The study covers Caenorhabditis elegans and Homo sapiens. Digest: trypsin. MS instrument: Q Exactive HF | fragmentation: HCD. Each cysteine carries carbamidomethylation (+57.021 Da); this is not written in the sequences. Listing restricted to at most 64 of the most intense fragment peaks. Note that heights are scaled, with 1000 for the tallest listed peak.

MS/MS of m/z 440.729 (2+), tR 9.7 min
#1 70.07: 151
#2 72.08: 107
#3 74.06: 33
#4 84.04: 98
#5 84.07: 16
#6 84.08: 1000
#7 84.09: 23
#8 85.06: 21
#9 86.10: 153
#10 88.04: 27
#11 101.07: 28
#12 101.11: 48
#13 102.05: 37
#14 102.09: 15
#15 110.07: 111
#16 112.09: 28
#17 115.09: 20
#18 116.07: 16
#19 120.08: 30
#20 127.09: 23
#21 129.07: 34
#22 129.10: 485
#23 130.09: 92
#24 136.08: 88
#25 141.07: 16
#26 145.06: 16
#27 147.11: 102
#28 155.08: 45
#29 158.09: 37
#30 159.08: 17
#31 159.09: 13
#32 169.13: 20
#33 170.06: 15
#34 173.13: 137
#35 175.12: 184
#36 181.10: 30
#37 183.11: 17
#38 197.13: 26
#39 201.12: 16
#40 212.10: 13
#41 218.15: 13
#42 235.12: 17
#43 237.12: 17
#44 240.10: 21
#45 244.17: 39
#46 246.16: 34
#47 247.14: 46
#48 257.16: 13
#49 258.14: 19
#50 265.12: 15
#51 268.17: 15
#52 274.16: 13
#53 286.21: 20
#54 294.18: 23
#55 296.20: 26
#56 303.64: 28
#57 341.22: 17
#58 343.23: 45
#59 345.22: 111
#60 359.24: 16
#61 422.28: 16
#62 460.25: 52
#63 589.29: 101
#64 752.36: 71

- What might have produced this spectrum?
  KYEDAVR
Posterior probability: 0.99

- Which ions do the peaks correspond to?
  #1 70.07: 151 ?
#2 72.08: 107 immonium V
#3 74.06: 33 ?
#4 84.04: 98 immonium E-H2O
#5 84.07: 16 ?
#6 84.08: 1000 immonium K-NH3
#7 84.09: 23 ?
#8 85.06: 21 ?
#9 86.10: 153 ?
#10 88.04: 27 immonium D
#11 101.07: 28 ?
#12 101.11: 48 a(1)
#13 102.05: 37 immonium E
#14 102.09: 15 ?
#15 110.07: 111 ?
#16 112.09: 28 immonium R-NH3
#17 115.09: 20 ?
#18 116.07: 16 ?
#19 120.08: 30 ?
#20 127.09: 23 ?
#21 129.07: 34 ?
#22 129.10: 485 ?
#23 130.09: 92 ?
#24 136.08: 88 immonium Y
#25 141.07: 16 ?
#26 145.06: 16 ?
#27 147.11: 102 ?
#28 155.08: 45 ?
#29 158.09: 37 y(1)-NH3
#30 159.08: 17 ?
#31 159.09: 13 ?
#32 169.13: 20 ?
#33 170.06: 15 ?
#34 173.13: 137 ?
#35 175.12: 184 y(1)
#36 181.10: 30 ?
#37 183.11: 17 ?
#38 197.13: 26 ?
#39 201.12: 16 ?
#40 212.10: 13 ?
#41 218.15: 13 ?
#42 235.12: 17 ?
#43 237.12: 17 ?
#44 240.10: 21 ?
#45 244.17: 39 ?
#46 246.16: 34 ?
#47 247.14: 46 ?
#48 257.16: 13 y(2)-NH3
#49 258.14: 19 ?
#50 265.12: 15 ?
#51 268.17: 15 ?
#52 274.16: 13 b(2)-H2O
#53 286.21: 20 ?
#54 294.18: 23 ?
#55 296.20: 26 ?
#56 303.64: 28 ?
#57 341.22: 17 ?
#58 343.23: 45 ?
#59 345.22: 111 y(3)
#60 359.24: 16 ?
#61 422.28: 16 ?
#62 460.25: 52 y(4)
#63 589.29: 101 y(5)
#64 752.36: 71 y(6)

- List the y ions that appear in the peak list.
  y1, y3, y4, y5 and y6.

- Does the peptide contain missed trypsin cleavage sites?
  Missed cleavage count: 1; located after K1.

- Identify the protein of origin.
  Superkiller complex protein 3 (SKIC3, Q6PGP7, Homo sapiens), residues 287 to 293; it is shared, with other genes numbering 1.

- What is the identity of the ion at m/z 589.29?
  Assignment for m/z 589.29: y(5), i.e. the last 5 residues (EDAVR), charge 1+.